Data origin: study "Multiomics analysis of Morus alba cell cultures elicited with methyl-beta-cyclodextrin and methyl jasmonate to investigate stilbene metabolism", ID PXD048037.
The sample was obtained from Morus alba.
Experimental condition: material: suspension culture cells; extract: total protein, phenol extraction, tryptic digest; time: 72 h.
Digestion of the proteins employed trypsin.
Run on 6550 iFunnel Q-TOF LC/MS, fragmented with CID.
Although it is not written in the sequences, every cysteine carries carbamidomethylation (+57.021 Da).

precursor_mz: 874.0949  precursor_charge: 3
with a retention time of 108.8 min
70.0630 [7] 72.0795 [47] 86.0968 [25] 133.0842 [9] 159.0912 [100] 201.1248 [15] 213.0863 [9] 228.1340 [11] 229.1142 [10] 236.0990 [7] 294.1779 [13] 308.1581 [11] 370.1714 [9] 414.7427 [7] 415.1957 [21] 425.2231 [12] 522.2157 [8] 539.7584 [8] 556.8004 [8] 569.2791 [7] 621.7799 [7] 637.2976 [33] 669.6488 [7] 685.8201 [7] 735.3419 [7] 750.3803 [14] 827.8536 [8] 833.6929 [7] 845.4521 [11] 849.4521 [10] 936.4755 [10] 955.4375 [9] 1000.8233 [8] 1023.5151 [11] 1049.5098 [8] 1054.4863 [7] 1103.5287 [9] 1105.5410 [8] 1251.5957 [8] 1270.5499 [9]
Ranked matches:
#1 DIWPSNEEVAEVVQSSVLPDMFK at M+1 [70%]
#2 DIWPSNEEVAEVVQ[Deamidated]SSVLPDMFK [10%]
#3 DIWPSN[Deamidated]EEVAEVVQSSVLPDMFK [5%]
Measured neutral mass: 2619.263 Da (M+1 peak)
Annotation (best match):
294.1779 → y2
425.2231 → y3
637.2976 → y5
750.3803 → y6
849.4521 → y7
936.4755 → y8
1023.5151 → y9
229.1142 → b2
415.1957 → b3
1270.5499 → b11
201.1248 → a2
213.0863 → internal-PD
228.1340 → internal-VQ
70.0630 → P immonium
72.0795 → V immonium
86.0968 → L/I immonium
159.0912 → W immonium